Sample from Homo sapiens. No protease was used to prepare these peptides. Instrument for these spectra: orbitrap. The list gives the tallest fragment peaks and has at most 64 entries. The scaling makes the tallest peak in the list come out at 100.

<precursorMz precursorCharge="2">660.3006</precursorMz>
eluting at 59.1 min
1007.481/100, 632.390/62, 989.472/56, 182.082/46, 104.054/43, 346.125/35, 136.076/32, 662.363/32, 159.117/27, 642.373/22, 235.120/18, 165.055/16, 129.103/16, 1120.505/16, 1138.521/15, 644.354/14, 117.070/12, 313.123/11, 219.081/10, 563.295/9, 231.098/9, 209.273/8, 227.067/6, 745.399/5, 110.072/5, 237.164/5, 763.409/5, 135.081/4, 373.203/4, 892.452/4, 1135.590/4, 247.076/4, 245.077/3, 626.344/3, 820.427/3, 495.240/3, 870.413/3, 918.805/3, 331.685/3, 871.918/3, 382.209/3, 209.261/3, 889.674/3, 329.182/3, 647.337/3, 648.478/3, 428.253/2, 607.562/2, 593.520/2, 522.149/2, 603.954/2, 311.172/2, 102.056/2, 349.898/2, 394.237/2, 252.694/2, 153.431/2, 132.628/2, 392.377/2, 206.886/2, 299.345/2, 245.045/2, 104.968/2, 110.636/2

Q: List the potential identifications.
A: HPLNTVTEDMY
Confidence in the match: firm

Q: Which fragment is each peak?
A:
y1	182.082
y2	313.123
b2	235.120
b5	563.295
b6	662.363
b6(2+)	331.685
b7	763.409
b7(2+)	382.209
b8	892.452
b9	1007.481
b10	1138.521
b6-H2O	644.354
b7-H2O	745.399
b7-H2O(2+)	373.203
b9-H2O	989.472
b9-H2O(2+)	495.240
b10-H2O	1120.505
internal DM-CO	219.081
internal ED-H2O	227.067
internal TE	231.098
internal ED	245.077
internal DM	247.076
internal LNT-H2O	311.172
internal LNT	329.182
internal TED	346.125
internal LNTV	428.253
imm(E)	102.056
imm(M)	104.054
imm(H)	110.072
imm(Y)	136.076

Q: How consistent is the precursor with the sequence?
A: +0.2 ppm, based on a calculated m/z of 660.3005.

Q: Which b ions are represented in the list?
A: b2, b5, b6, b7, b8, b9 and b10.